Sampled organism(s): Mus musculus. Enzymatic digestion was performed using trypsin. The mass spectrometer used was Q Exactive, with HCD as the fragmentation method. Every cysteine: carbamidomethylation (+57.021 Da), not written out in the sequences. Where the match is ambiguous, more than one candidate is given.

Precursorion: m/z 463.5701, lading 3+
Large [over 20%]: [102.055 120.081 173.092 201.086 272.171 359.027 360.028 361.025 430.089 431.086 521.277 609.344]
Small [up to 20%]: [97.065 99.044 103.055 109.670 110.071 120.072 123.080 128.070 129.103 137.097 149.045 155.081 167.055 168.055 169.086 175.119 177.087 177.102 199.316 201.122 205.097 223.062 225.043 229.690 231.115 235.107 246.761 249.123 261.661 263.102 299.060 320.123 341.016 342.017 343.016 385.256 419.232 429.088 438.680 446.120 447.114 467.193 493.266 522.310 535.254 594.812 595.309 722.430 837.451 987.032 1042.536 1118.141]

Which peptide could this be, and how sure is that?
AEFGFDLSHIPR
Est. probability: 99%

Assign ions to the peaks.
175.12 -> y1, 272.17 -> y2, 385.26 -> y3, 522.31 -> y4, 261.66 -> y4^2, 609.34 -> y5, 722.43 -> y6, 837.45 -> y7, 419.23 -> y7^2, 521.28 -> y9^2, 594.81 -> y10^2, 201.09 -> b2, 173.09 -> a2, 320.12 -> internal-GFD, 467.19 -> internal-FGFD, 102.06 -> imm(E), 110.07 -> imm(H), 120.08 -> imm(F), 595.31 -> y10^2+i